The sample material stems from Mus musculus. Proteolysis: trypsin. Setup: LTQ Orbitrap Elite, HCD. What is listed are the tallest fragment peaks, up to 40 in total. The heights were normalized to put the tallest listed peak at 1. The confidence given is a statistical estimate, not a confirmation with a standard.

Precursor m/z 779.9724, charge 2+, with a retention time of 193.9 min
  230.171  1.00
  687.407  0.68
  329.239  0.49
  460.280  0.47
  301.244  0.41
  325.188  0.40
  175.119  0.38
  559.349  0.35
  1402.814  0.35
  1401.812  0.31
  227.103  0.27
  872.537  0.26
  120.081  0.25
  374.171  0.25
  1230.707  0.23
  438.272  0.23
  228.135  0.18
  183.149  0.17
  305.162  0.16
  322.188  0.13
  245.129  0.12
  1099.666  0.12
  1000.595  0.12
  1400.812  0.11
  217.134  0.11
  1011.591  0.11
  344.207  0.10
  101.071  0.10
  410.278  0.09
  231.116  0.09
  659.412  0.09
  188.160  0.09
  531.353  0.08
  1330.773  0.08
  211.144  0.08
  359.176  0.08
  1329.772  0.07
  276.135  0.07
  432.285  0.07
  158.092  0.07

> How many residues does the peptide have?
Residues: 11.

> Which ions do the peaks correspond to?
  175.119 y1
  322.188 y2
  872.537 y7
  1000.595 y8
  1099.666 y9
  1230.707 y10
  329.239 b1
  460.280 b2
  559.349 b3
  687.407 b4
  1011.591 b7
  158.092 y1-NH3
  305.162 y2-NH3
  301.244 a1
  432.285 a2
  531.353 a3
  659.412 a4
  183.149 internal PI-CO
  211.144 internal PI
  228.135 internal VQ
  231.116 internal MV
  325.188 internal VQP
  359.176 internal MVQ
  438.272 internal VQPI
  101.071 imm Q
  120.081 imm F
  230.171 whole tag

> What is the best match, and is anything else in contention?
(tmt)-VMVQPINLIFR
Reliability: very strong, 99%

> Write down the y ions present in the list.
y1, y2, y7, y8, y9 and y10.